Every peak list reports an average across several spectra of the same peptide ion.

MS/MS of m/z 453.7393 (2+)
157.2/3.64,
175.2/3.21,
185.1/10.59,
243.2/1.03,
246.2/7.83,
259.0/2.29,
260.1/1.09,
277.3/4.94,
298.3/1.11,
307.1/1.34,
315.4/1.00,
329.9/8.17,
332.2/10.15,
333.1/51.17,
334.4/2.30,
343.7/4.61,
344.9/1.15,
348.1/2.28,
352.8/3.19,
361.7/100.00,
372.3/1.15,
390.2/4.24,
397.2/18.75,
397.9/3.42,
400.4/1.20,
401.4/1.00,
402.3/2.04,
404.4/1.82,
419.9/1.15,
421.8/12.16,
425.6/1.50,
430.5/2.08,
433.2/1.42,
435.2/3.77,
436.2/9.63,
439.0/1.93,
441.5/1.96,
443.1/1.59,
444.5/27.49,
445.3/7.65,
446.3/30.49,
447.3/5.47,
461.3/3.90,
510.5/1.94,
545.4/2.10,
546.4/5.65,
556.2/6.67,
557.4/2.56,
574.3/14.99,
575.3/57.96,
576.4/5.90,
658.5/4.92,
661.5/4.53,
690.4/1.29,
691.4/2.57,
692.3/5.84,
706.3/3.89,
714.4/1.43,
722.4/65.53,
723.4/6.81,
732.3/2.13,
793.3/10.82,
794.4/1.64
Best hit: LAM[Oxidation]EISAR
Conf.: 0.99
Modifications: oxidation on M3
Chemical formula: C37H67N11O13S
Explained intensity: 77%
Cleavages seen: 7 of 7
Annotated peaks:
mz,ion
175.2,y1
185.1,b2
246.2,y2
332.2,b3
333.1,y3
361.7,y6 2+
397.2,y7 2+
444.5,precursor-H2O 2+
446.3,y4
447.3,y4 isotope
461.3,b4
556.2,b5-H2O
574.3,b5
575.3,y5
576.4,y5 isotope
722.4,y6
723.4,y6 isotope
732.3,b7
793.3,y7
794.4,y7 isotope

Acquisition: The sample derives from Schizosaccharomyces pombe. Tandem mass spectra were obtained by CID. Expect fragment mass errors of up to 0.5 m/z.